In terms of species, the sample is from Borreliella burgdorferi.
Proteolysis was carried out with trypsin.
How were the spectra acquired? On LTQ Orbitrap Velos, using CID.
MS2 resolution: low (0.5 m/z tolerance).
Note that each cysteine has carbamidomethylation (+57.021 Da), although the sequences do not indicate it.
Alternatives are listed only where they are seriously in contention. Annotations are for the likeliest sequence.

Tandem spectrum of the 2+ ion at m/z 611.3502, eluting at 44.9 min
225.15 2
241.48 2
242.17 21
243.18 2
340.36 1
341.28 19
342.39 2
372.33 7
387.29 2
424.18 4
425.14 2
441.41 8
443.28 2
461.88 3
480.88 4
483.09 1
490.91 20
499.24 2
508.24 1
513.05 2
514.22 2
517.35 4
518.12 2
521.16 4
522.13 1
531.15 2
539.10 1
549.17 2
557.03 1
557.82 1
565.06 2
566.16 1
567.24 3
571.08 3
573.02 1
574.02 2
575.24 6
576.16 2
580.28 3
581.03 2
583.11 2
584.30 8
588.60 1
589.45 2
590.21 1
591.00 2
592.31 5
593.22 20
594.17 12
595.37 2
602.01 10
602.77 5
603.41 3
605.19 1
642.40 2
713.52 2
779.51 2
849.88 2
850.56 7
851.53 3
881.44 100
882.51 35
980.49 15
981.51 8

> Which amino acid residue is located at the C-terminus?
Lysine, K.

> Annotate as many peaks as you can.
372.33 -> y(4)+, 642.40 -> y(7)+ +QAA, 881.44 -> y(10)+ +PAA, 441.41 -> y(10)++, 980.49 -> y(11)+ +V, 490.91 -> y(11)++, 242.17 -> b(2)+ +LQ, 341.28 -> b(3)+ +V, 580.28 -> b(6)+ +PAA, 850.56 -> b(9)+ +QAA, 225.15 -> b(2)-NH3+, 851.53 -> b(9)+ isotope, 882.51 -> y(10)+ isotope, 981.51 -> y(11)+ isotope

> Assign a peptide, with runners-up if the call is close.
LQVPAAQAAPGAK [0.99]

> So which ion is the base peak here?
m/z 881.44 = y(10)+; the last 10 residues (PAAQAAPGAK), charge 1+.

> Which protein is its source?
Large ribosomal subunit protein uL11 (rplK, O51354), residues 12 to 24.

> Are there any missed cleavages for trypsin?
No missed sites.

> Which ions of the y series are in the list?
y4, y7, y10 and y11.